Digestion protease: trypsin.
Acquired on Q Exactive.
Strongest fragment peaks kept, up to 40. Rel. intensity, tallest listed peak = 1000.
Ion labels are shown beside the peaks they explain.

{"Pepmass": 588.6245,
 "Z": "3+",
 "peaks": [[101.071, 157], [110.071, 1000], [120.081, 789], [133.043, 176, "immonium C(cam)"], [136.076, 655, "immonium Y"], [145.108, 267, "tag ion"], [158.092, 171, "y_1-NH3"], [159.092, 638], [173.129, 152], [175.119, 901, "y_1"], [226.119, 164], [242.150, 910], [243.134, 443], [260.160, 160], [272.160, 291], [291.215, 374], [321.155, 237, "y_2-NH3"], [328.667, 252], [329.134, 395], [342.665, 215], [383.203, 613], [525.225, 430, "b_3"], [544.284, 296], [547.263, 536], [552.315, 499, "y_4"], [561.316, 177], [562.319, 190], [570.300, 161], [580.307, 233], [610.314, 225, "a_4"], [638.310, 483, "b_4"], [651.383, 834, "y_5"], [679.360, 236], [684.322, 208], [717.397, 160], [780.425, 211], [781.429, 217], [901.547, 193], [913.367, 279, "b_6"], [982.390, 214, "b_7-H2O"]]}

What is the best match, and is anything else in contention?
[iTRAQ4plex]-YC[Carbamidomethyl]GLC[Carbamidomethyl]DSIVTIYR 99%